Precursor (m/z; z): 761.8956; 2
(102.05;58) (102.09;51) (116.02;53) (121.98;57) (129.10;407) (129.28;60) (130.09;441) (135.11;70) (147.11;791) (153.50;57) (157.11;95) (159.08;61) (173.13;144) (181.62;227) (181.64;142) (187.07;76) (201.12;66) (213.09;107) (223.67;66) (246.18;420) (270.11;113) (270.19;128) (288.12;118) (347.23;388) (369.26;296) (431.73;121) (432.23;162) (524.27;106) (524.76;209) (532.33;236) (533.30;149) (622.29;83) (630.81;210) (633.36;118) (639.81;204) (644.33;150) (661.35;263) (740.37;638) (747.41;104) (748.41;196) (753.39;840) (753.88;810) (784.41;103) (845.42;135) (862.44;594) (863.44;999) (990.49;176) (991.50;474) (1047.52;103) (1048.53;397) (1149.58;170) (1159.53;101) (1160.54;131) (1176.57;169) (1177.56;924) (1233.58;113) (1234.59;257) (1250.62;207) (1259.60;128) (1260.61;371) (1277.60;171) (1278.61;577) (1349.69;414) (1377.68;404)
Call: RLVYTNDQGETVK
Assignment confidence: 99%
Chemical formula: C65H107N19O23
Error: -1.4 ppm
Bonds covered: 11 of 12
Observed mass: 1521.777 Da
Peaks accounted for: 147.11 is y1+ | 246.18 is y2+ | 347.23 is y3+ | 533.30 is y5+ | 661.35 is y6+ | 270.19 is b2+ | 369.26 is b3+ | 532.33 is b4+ | 633.36 is b5+ | 747.41 is b6+ | 862.44 is b7+ | 431.73 is b7++ | 990.49 is b8+ | 1047.52 is b9+ | 524.27 is b9++ | 1176.57 is b10+ | 1277.60 is b11+ | 129.10 is y1-H2O+ | 130.09 is y1-NH3+ | 644.33 is y6-NH3+ | 845.42 is b7-NH3+ | 1159.53 is b10-NH3+ | 1259.60 is b11-H2O+ | 1260.61 is b11-NH3+ | 630.81 is b11-NH3++ | 753.39 is p-NH3++ | 159.08 is internal-GE-CO | 173.13 is internal-TV-CO | 187.07 is internal-GE | 201.12 is internal-TV | 270.11 is internal-GET-H2O | 288.12 is internal-GET | 102.05 is imm E | 1160.54 is b10-NH3+ isotope

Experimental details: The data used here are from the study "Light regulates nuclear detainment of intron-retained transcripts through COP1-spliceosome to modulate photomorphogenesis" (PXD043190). Organism of origin: Arabidopsis thaliana. Proteins were digested with trypsin. MS/MS on Orbitrap Fusion, fragmentation by HCD.